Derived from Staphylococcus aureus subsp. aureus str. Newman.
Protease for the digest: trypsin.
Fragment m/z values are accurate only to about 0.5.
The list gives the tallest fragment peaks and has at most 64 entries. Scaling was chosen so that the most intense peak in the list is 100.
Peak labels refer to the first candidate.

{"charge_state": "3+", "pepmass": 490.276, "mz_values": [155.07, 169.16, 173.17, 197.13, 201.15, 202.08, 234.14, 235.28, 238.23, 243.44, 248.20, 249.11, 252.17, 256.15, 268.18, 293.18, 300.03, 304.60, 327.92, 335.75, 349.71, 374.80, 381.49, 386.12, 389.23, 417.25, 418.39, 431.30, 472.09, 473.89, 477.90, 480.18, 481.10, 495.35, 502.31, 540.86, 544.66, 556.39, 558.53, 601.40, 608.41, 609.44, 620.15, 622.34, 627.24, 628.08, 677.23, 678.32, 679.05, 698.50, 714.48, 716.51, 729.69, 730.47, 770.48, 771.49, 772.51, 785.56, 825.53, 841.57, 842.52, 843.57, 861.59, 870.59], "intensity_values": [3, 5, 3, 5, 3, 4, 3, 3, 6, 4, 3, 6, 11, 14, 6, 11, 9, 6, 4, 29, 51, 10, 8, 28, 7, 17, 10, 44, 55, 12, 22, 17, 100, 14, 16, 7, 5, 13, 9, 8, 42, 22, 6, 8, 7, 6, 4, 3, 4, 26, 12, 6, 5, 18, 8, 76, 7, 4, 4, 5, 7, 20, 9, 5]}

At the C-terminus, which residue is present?
Lysine [K].

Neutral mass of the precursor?
First m/z − 1.00728, then × 3: 1467.806 Da.

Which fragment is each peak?
252.17 [y2], 495.35 [y4], 248.20 [y4^2], 608.41 [y5], 771.49 [y6], 386.12 [y6^2], 870.59 [y7], 540.86 [y9^2], 389.23 [b3], 502.31 [b4], 698.50 [b6], 349.71 [b6^2], 861.59 [b7], 431.30 [b7^2], 256.15 [b2-18], 772.51 [y6 13C]

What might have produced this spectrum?
* K[Label:13C(6)15N(2)]HDIPVYINEPK[Label:13C(6)15N(2)] 99%

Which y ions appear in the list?
y2, y4, y5, y6, y7 and y9.